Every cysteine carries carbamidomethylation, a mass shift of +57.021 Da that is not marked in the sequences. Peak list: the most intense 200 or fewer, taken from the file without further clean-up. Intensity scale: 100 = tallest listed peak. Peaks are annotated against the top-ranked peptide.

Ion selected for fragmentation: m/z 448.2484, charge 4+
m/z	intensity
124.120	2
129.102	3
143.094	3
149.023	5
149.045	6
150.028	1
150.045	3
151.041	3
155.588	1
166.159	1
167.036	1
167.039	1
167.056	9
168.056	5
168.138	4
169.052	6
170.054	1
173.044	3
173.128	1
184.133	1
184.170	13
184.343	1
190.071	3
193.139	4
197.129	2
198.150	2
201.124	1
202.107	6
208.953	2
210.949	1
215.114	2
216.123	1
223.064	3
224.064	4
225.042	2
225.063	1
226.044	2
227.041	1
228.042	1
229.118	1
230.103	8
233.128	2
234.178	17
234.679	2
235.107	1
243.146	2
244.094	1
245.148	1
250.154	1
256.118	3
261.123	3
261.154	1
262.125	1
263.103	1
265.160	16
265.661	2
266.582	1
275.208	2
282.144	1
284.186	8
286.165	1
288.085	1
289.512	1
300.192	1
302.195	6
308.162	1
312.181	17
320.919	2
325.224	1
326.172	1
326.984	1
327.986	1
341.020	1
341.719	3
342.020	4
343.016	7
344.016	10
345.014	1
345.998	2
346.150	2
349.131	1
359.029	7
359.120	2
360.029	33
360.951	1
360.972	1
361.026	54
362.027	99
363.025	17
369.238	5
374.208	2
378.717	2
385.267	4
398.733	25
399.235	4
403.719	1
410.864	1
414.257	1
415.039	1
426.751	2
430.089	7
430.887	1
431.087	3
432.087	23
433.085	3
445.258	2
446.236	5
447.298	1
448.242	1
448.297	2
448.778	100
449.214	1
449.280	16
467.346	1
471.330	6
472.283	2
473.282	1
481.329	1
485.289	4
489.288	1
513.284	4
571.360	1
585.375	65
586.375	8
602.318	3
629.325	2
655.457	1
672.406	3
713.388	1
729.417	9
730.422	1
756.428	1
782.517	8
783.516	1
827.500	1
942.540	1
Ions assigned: 129.102: y(1)-H2O; 201.124: a(2); 229.118: b(2); 275.208: y(2); 308.162: b(3)-H2O; 326.172: b(3); 414.257: y(8)++; 471.330: y(4); 602.318: b(5); 655.457: y(6); 827.500: y(8); 942.540: y(9)
Putative IDs: {"VEPYLVFDGDAIPVKK": "90%"}
Modifications: none; Theoretical neutral mass: 1788.9662 Da; Error: -0.9 ppm; Protein's organism: Saccharomyces cerevisiae; Precursor neutral mass: 1788.964 Da; Order taken from the database: V1-E2, Y4-L5, V6-F7, G9-D10, A11-I12, P13-V14

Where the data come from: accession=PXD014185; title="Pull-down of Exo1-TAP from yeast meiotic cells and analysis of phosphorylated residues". Source species: Saccharomyces cerevisiae. The sample: strain: VBD2070; material: meiotic cells; genotype: ndt80 deletion, Exo1-TAP, inducible CDC5; treatment: CDC5 induction; time: 8 h 15 min in meiosis (1 h 15 min after CDC5 induction); medium: sporulation medium; extract: Exo1-TAP pull-down, excised gel band. Protease for the digest: trypsin. The instrument in this experiment was Q Exactive HF-X; ions were fragmented by HCD.